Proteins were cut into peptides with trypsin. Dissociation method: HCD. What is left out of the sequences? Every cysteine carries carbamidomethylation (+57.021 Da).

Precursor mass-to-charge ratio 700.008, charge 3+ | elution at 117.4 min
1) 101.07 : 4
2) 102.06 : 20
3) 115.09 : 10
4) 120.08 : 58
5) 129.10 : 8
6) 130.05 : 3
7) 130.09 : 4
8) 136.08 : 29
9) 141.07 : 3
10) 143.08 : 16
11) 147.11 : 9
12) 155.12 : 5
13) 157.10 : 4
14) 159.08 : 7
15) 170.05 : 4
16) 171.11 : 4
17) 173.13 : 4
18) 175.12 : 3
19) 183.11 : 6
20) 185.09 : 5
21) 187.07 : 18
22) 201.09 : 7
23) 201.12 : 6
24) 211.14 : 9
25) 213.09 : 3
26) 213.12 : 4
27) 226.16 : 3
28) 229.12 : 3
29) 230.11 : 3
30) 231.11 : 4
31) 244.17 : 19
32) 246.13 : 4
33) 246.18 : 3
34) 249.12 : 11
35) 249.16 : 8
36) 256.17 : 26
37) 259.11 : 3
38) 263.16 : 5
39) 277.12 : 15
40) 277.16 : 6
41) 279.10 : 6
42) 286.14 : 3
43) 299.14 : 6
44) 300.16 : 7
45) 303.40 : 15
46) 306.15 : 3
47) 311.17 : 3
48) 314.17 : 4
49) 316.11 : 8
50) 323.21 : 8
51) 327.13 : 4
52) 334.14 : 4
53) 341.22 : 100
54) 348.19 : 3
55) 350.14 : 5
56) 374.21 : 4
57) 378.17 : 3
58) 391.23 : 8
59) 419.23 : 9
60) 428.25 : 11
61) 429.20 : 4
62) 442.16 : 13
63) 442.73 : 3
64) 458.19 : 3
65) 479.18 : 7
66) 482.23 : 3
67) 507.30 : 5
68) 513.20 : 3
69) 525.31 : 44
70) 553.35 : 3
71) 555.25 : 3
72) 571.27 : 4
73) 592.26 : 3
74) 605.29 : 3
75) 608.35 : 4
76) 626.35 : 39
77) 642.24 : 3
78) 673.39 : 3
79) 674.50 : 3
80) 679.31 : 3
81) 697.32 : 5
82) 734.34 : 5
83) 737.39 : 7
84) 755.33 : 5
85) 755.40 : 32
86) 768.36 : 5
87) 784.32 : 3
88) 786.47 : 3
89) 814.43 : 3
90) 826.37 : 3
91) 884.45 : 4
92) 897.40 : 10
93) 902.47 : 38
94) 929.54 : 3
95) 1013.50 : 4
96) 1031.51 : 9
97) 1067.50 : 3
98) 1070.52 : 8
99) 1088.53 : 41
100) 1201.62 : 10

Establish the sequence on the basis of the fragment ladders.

The neutral mass calculated from the precursor m/z 700.008 and charge 3+ is 2097.002 Da.

y ladder, starting at 19.018 for water plus a proton, read from the C-terminus:
y1 147.11: +128.09 = K
y2 244.17: +97.06 = P
y3 341.22: +97.05 = P
y4 428.25: +87.03 = S
y5 525.31: +97.06 = P
y6 626.35: +101.04 = T
y7 755.40: +129.05 = E
y8 902.47: +147.07 = F
y9 1031.51: +129.04 = E
y10 1088.53: +57.02 = G
y11 1201.62: +113.09 = L/I
Whole peptide (MH+) minus the last y ion: 896.39 = an open gap

b fragments, read from the N-terminus, starting with one proton (1.007):
b2 143.08: +142.07 = a gap consistent with A + A
b3 256.17: +113.09 = L/I
b4 419.23: +163.06 = Y
b6 697.32: +278.09 = perhaps D + Y, or F + M, or M + M(+15.99) (order unknown)
b7 768.36: +71.04 = A
b8 897.40: +129.04 = E
b10 1067.50: +170.10 = perhaps A + V, or G + L/I (order unknown)

Reading, N- to C-terminus: {142.07}LY{278.09}AELGEFETPSPPK (unresolved stretches are given as masses). L is written for L/I.

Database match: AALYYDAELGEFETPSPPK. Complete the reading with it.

- AA: calculated 142.074, observed 142.07
- YD: calculated 278.090, observed 278.09
The whole peptide comes to 2096.994 Da, against 2097.002 measured.

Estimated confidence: 99%
Peak labels:
102.06: Imm-E
115.09: a_2
120.08: Imm-F
129.10: y_1-H2O
130.09: y_1-NH3
136.08: Imm-Y
143.08: b_2
147.11: y_1
157.10: internal PS-CO
159.08: internal DA-CO
171.11: y_3++
185.09: internal PS
187.07: internal DA
201.09: internal AE
226.16: y_2-H2O
244.17: y_2
249.12: internal EF-CO
249.16: internal LY-CO
256.17: b_3
259.11: internal EF-H2O
263.16: y_5++
277.12: internal EF
277.16: internal LY
279.10: internal YD
286.14: internal TPS
299.14: internal YY-CO
300.16: internal ELG
314.17: internal AEL
316.11: internal DAE
323.21: y_3-H2O
327.13: internal YY
334.14: internal GEF
341.22: y_3
348.19: internal ALY
350.14: internal YDA
378.17: internal FET
391.23: a_4
419.23: b_4
428.25: y_4
429.20: internal DAEL
442.16: internal YYD
442.73: y_8-H2O++
479.18: internal YDAE
507.30: y_5-H2O
513.20: internal YYDA
525.31: y_5
555.25: internal LYYD
608.35: y_6-H2O
626.35: y_6
679.31: b_6-H2O
697.32: b_6
737.39: y_7-H2O
755.40: y_7
768.36: b_7
884.45: y_8-H2O
897.40: b_8
902.47: y_8
1013.50: y_9-H2O
1031.51: y_9
1067.50: b_10
1070.52: y_10-H2O
1088.53: y_10
1201.62: y_11